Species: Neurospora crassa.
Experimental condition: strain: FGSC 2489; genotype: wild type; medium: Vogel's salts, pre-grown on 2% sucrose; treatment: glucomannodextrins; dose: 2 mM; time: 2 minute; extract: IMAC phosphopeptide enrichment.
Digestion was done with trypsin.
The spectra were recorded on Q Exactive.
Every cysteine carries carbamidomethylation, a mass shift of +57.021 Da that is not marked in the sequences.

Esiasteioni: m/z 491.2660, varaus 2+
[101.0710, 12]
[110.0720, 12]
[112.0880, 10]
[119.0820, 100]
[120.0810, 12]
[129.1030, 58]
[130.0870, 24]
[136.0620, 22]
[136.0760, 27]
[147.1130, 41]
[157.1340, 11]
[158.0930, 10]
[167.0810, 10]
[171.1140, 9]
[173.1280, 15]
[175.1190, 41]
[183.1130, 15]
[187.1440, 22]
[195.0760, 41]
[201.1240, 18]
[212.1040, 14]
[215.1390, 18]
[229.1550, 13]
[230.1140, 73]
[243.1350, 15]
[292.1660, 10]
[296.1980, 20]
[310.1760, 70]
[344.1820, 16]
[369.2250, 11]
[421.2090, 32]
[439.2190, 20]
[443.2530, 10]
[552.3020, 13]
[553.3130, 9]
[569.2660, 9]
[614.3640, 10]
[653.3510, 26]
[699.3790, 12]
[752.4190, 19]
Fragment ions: {"y(1) +K": 147.1130, "y(2) +Y": 310.1760, "y(3) +E": 439.2190, "y(4) +I": 552.3020, "y(5) +T": 653.3510, "y(6) +V": 752.4190, "b(2) +TQ": 230.1140, "y(1)-18": 129.1030, "y(1)-17": 130.0870, "y(2)-18": 292.1660, "y(3)-18": 421.2090, "b(2)-18": 212.1040, "TIE internal": 344.1820, "VTIE internal": 443.2530, "imm. Q": 101.0710, "imm. Y": 136.0760}
Sequence: TQVTIEYK (0.99)
Theoretical neutral mass: 980.5179 Da | Mass error: -0.4 ppm | Explained intensity: 50% | Bond coverage: 6 of 7 | Observed mass: 980.517 Da | Residues whose order the peaks leave open: T1-Q2